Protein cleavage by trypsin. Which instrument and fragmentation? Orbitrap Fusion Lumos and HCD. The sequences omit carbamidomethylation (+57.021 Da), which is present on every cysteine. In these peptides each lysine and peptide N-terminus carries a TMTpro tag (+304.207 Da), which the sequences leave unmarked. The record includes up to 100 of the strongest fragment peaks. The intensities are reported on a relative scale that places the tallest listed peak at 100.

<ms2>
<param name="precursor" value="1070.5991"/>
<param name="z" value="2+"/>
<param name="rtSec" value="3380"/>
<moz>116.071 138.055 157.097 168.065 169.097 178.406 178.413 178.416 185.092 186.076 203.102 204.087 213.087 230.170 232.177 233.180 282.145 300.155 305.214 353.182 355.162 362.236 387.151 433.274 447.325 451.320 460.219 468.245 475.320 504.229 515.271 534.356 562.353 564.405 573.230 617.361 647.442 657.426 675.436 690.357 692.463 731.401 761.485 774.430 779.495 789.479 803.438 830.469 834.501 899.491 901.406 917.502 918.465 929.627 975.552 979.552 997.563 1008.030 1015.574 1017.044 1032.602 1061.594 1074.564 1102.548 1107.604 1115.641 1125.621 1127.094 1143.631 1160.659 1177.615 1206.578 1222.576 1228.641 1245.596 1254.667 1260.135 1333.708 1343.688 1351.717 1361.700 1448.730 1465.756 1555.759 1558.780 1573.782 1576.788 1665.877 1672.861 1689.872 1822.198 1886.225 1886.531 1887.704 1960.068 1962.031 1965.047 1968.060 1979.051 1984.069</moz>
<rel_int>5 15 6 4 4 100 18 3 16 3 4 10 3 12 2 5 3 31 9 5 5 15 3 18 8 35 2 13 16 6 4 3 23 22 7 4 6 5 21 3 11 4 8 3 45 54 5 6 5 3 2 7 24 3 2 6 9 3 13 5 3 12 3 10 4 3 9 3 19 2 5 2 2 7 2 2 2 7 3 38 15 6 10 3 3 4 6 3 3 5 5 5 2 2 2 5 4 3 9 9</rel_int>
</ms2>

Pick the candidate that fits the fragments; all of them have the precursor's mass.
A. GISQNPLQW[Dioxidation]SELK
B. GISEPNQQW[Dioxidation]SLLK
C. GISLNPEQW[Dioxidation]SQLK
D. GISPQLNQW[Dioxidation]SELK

Best fit: C
For the b and y ions, the match counts are 8 for A, 8 for B, 21 for C and 8 for D.

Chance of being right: 90%
Identified fragments: {"305.214": "tag ion", "355.162": "internal PEQ", "362.236": "b1", "447.325": "a2", "451.320": "y1", "475.320": "b2", "534.356": "a3", "562.353": "b3", "564.405": "y2", "573.230": "internal PEQW[Dioxidation]", "647.442": "a4", "657.426": "b4-H2O", "675.436": "b4", "692.463": "y3", "761.485": "y4-H2O", "779.495": "y4", "789.479": "b5", "979.552": "y5-H2O", "997.563": "y5", "1015.574": "b7", "1061.594": "prec-H2O 2+", "1107.604": "y6-H2O", "1115.641": "a8", "1125.621": "y6", "1143.631": "b8", "1254.667": "y7", "1333.708": "y8-H2O", "1343.688": "b9-H2O", "1351.717": "y8", "1361.700": "b9", "1448.730": "b10", "1465.756": "y9", "1558.780": "b11-H2O", "1576.788": "b11", "1665.877": "y11", "1672.861": "b12-NH3", "1689.872": "b12"}